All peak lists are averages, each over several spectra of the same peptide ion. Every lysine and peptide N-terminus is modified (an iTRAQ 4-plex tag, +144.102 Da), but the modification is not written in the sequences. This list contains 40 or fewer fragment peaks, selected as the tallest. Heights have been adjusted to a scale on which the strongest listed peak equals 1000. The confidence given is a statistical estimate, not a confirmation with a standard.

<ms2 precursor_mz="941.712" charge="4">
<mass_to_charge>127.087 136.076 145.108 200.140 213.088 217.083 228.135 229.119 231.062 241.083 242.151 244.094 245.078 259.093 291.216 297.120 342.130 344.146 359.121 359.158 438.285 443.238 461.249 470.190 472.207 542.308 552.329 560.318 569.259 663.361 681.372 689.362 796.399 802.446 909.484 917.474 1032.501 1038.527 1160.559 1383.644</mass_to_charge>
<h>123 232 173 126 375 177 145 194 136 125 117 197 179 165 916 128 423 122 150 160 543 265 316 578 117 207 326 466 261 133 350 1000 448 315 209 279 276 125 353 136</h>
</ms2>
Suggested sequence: SAGTVELDDQIQANLPDEQVLSEEEIDENFK (confidence 99%)
Cleavages seen: 15 of 30
Assigned peaks:
- cleaved tag, 145.11
- internal NL-CO, 200.14
- internal PD, 213.09
- internal SE, 217.08
- internal NL, 228.14
- internal VE, 229.12
- internal DD, 231.06
- internal EE-H2O, 241.08
- internal QI, 242.15
- internal DQ, 244.09
- internal DE, 245.08
- internal EE, 259.09
- y1, 291.22
- internal PDE, 342.13
- internal LDD, 344.15
- internal DDQ, 359.12
- y2, 438.29
- b4-H2O, 443.24
- b4, 461.25
- internal PDEQ, 470.19
- internal LDDQ, 472.21
- b5-H2O, 542.31
- y3, 552.33
- b5, 560.32
- internal PDEQV, 569.26
- y4-H2O, 663.36
- y4, 681.37
- b6, 689.36
- y5, 796.40
- b7, 802.45
- y6, 909.48
- b8, 917.47
- b9, 1032.50
- y7, 1038.53
- b10, 1160.56
- y10, 1383.64

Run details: Material from Plasmodium falciparum was analysed. Precursors were fragmented using HCD.